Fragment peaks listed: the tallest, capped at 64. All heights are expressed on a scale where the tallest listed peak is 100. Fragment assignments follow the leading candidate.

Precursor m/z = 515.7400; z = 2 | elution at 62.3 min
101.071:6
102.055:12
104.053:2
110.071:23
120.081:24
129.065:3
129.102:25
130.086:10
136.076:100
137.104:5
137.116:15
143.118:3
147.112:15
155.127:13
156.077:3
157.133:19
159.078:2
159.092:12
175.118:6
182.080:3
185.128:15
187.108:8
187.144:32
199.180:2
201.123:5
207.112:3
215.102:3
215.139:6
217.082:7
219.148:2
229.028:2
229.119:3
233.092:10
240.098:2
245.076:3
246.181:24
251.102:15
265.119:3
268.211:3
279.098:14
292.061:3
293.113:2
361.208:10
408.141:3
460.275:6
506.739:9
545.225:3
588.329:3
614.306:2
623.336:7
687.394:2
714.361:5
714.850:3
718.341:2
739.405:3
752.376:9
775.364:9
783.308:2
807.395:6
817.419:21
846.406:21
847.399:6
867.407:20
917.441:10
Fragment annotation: 147.112: y1, 246.181: y2, 361.208: y3, 460.275: y4, 623.336: y5, 752.376: y6, 867.407: y7, 279.098: b2, 408.141: b3, 129.102: y1-H2O, 130.086: y1-NH3, 251.102: a2, 506.739: precursor-H2O++, 102.055: imm. E, 136.076: imm. Y
Peptide candidates: {"YDEYVN[Deamidated]VK": "99%"}
Calculated monoisotopic mass: 1029.4655 Da; Error: -0.0 ppm; Matched intensity: 44%; Species: Homo sapiens; Precursor neutral mass: 1029.465 Da; Order not shown by the fragments: none

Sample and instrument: Species: Homo sapiens. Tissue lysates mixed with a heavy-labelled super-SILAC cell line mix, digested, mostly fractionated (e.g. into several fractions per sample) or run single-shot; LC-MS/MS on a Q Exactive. Protease used: trypsin. Method used for fragmentation: HCD.